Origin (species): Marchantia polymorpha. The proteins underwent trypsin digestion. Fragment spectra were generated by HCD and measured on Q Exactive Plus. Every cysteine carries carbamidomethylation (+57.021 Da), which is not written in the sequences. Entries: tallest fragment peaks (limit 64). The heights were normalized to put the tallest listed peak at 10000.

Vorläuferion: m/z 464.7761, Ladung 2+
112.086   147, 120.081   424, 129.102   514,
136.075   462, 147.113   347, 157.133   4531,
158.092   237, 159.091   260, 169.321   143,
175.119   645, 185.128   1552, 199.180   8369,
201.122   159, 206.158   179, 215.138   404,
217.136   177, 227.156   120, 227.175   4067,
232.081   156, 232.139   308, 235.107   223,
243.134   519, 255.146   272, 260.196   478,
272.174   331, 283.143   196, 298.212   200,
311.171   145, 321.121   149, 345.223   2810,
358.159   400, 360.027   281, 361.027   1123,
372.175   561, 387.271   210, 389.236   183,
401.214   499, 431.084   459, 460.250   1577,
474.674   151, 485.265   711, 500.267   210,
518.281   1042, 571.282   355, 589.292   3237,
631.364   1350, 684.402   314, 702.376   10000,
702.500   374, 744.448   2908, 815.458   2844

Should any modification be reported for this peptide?
Negative.

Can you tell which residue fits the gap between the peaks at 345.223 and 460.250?
Observed 115.027, residue mass 115.027, matched to aspartate (D).

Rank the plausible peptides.
1. ILLEDLGR, probability 99%

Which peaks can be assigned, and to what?
112.086 imm. R-NH3
158.092 y1-NH3+
175.119 y1+
199.180 a2+
215.138 LE-CO internal
227.175 b2+
232.139 y2+
243.134 LE internal
345.223 y3+
358.159 LED internal
460.250 y4+
571.282 y5-H2O+
589.292 y5+
702.376 y6+
815.458 y7+

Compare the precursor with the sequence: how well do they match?
Theory gives m/z 464.7767; the error is then -1.4 ppm.

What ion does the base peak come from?
m/z 702.376 corresponds to y6+, i.e. the last 6 residues (LEDLGR), charge 1+.

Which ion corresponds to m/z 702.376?
That peak, m/z 702.376, is y6+: the last 6 residues (LEDLGR), charge 1+.

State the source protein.
Vacuolar protein sorting-associated protein 11 homolog (Mp_3g04110, A0AAF6AX99), residues 502 to 509; the same sequence is also encoded elsewhere (other genes: 1).